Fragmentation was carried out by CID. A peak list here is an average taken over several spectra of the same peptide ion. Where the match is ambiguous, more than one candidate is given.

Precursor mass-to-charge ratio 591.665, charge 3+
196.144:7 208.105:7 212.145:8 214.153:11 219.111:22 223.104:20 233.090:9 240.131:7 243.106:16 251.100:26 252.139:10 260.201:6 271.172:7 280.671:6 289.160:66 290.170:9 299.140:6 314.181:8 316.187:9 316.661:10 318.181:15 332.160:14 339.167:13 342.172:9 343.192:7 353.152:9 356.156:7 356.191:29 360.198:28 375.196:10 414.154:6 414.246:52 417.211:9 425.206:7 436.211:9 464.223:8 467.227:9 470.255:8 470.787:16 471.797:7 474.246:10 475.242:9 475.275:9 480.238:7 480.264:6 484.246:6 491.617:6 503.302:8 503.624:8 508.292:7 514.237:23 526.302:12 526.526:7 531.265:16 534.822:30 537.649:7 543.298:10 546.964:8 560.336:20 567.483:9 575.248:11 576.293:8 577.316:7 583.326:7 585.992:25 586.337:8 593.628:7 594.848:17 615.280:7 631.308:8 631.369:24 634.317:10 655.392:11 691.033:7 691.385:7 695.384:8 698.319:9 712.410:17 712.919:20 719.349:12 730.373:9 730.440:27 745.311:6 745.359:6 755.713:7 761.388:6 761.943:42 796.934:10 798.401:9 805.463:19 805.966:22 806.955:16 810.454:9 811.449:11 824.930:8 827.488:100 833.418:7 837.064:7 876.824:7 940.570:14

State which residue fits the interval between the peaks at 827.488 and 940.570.
For a gap of 113.082, the match is leucine or isoleucine (L/I), with residue mass 113.084.

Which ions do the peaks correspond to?
560.336: y4; 280.671: y4++; 631.369: y5 +A; 316.187: y5++; 730.440: y6 +V; 827.488: y7 +P; 414.246: y7++; 940.570: y8 +L; 470.787: y8++; 534.822: y9++ +Q; 655.392: y11++ +QL; 712.410: y12++ +N; 475.275: y12+++; 761.943: y13++ +V; 805.463: y14++ +S; 251.100: b2 +YS; 464.223: b4 +VN; 833.418: b7 +QLQ; 343.192: y2-H2O; 543.298: y4-NH3; 810.454: y7-NH3; 526.302: y9-NH3++; 796.934: y14-NH3++; 233.090: b2-H2O; 332.160: b3-H2O; 575.248: b5-NH3; 223.104: a2; 585.992: precursor-NH3+++; 243.106: internal NQ; 271.172: internal AAK; 342.172: internal VNQ; 356.191: internal NQL; 484.246: internal NQLQ; 586.337: precursor-NH3+++ isotope; 712.919: y12++ isotope; 805.966: y14++ isotope

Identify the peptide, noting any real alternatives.
YSVNQLQLPVAAKWR
Assignment confidence: 99%